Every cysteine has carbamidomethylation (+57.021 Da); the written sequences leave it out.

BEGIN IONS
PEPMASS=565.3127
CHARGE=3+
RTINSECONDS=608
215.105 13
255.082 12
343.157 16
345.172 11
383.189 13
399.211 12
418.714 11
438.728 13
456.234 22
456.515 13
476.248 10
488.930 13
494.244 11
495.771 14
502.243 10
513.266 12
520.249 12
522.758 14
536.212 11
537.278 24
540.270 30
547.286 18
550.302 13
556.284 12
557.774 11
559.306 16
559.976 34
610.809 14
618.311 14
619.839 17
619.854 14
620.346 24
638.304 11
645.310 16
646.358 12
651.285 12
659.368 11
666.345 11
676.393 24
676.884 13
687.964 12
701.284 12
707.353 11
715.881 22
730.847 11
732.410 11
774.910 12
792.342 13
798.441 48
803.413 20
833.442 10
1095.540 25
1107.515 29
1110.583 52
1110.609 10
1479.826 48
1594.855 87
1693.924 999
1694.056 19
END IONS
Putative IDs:
  VDQLKPGTSGHNLTVK | probable, 90%
Precursor mass error: +0.2 ppm
Ion assignments:
m/z 215.105: b2
m/z 343.157: b3
m/z 547.286: y11-NH3²⁺
m/z 559.306: precursor-H2O³⁺
m/z 619.839: y12²⁺
m/z 620.346: y12²⁺ M+1
m/z 676.393: y13²⁺
m/z 715.881: b14-H2O²⁺
m/z 1110.583: y11
m/z 1479.826: y14
m/z 1594.855: y15
m/z 1693.924: precursor

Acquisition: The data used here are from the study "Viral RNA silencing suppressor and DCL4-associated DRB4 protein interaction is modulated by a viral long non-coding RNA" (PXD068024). The sample was taken from Nicotiana benthamiana. Sample details: material: leaf; treatment: TurboID-EYFP-p14 (bait); extract: streptavidin enrichment of biotinylated proteins; dose: 200 µM biotin; time: 40 h post-infiltration plus 6 h biotin; method: timsTOF Pro 2, DDA. Cleavage enzyme: trypsin.